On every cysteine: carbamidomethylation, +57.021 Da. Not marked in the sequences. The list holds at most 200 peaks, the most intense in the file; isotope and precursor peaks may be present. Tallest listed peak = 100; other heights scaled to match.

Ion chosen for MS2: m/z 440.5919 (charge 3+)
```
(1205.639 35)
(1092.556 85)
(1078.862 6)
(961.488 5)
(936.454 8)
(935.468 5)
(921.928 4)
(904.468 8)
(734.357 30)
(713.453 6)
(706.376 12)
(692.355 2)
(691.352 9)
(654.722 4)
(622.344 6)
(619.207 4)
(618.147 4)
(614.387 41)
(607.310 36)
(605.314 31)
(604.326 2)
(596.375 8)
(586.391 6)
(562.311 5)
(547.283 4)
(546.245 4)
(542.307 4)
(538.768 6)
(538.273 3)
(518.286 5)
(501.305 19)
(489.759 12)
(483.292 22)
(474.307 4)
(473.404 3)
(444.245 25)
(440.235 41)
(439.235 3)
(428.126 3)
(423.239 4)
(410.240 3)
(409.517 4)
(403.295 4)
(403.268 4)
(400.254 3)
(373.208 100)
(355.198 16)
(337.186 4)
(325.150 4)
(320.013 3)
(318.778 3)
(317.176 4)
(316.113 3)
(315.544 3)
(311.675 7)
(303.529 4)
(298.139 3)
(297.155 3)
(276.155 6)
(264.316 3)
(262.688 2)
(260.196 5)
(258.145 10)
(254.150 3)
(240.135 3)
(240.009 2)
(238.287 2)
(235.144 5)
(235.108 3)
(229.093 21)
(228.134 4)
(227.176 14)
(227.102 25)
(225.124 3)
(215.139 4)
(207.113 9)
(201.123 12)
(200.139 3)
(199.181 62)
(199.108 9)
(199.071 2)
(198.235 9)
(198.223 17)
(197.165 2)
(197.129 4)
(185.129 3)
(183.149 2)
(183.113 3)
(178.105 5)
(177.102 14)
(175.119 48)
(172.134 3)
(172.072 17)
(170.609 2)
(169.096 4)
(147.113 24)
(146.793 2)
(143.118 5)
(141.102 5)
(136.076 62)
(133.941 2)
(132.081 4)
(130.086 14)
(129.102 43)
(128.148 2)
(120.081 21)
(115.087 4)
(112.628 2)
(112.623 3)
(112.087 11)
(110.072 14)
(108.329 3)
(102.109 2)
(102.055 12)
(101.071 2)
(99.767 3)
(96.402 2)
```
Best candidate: KTGITLVYAPEK
How sure: 99%
Modified residues: none
Theoretical neutral mass: 1318.7497 Da
Intensity explained: 36%
Bonds covered: 8 of 11
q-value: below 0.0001
Neutral mass: 1318.754 Da
Peaks accounted for: 102.055 (Imm-E), 129.102 (y1-H2O), 130.086 (y1-NH3), 136.076 (Imm-Y), 147.113 (y1), 258.145 (y2-H2O), 276.155 (y2), 298.139 (int(APE)), 355.198 (y3-H2O), 373.208 (y3), 400.254 (b4), 444.245 (y4), 483.292 (b5-H2O), 501.305 (b5), 586.391 (a6), 596.375 (b6-H2O), 607.310 (y5), 614.387 (b6), 706.376 (y6), 713.453 (b7)

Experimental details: Species sampled: Schistosoma mansoni. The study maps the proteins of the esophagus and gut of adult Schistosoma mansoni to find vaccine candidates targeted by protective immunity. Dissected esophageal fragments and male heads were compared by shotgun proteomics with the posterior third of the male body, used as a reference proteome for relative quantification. Sample details: material: esophageal fragment; time: adult, 45 days after mouse infection. The protease used was trypsin.